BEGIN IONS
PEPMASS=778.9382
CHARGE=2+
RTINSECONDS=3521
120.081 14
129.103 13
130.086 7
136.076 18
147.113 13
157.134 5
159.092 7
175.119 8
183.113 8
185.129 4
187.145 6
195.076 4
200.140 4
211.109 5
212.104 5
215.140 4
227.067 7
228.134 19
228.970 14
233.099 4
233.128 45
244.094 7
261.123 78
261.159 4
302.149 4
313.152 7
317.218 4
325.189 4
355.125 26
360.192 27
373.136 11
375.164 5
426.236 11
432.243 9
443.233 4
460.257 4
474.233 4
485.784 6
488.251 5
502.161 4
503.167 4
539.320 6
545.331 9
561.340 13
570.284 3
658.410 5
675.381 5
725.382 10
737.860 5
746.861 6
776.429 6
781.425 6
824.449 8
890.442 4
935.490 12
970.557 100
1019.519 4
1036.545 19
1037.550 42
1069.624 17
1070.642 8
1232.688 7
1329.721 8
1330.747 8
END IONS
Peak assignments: y9 at 970.557, int(PYV) at 360.192, b2 at 228.134, immonium Y at 136.076, y10 at 1069.624, y1 at 147.113, y1-H2O at 129.103, int(PSQI) at 426.236, y4 at 432.243, y5 at 545.331, y11 at 1232.688, int(PSQ) at 313.152, y1-NH3 at 130.086, int(PSQII) at 539.320, y9(2+) at 485.784, y6 at 658.410, int(NPY) at 375.164, b4 at 488.251, b2-NH3 at 211.109, a2 at 200.140, b3 at 325.189, a4 at 460.257, int(NPYV) at 474.233, b5-NH3 at 570.284
Peptide: LNPYVPSQIIGEVK (near certain, 99%)
Elemental formula: C72H117N17O21 | Precursor error: +0.5 ppm | Explained intensity: 41% | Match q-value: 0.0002 | Residues the ladder does not order: L1-N2, P6-Q8, G11-V13

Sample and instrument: Conditions of this sample: organism: Metallosphaera javensis; material: whole cells; treatment: none (host monoculture). Digestion protease: trypsin. Fragmentation: HCD; instrument: Orbitrap Exploris 480.